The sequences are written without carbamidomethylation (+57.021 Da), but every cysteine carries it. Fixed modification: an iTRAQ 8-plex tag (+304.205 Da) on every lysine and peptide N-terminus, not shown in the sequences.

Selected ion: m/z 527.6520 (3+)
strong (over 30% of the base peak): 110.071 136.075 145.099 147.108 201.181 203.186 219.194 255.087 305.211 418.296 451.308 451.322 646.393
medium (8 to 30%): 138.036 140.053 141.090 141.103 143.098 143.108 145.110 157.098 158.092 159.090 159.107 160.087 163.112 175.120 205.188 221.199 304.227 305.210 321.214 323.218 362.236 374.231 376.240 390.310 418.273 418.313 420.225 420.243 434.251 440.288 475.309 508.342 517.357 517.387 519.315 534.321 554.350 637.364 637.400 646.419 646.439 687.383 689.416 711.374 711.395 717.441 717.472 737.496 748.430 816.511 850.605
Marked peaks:
mz,ion
451.322,y1
418.296,b1
517.357,b2
646.419,b3
717.441,b4
816.511,b5
305.211,whole tag
Plausible peptides:
- IVEAVQGEK | good, 90%
Formula: C56[13C]14H121N17[15N]2O21; Calculated monoisotopic mass: 1579.9395 Da; Mass error: -3.4 ppm; Share of listed intensity explained: 18%; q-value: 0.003; Observed mass: 1579.934 Da; Order taken from the database: Q6-E8

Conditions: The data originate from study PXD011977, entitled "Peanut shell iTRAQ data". Species of origin: Arachis hypogaea. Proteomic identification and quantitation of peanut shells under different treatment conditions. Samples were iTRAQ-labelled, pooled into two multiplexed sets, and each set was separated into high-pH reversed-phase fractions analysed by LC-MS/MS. The sample: run type: fraction series; material: shell; extract: high-pH reversed-phase peptide fraction; itraq channels: mixed treatment conditions. Digested with trypsin. Note that the instrument was TripleTOF 5600.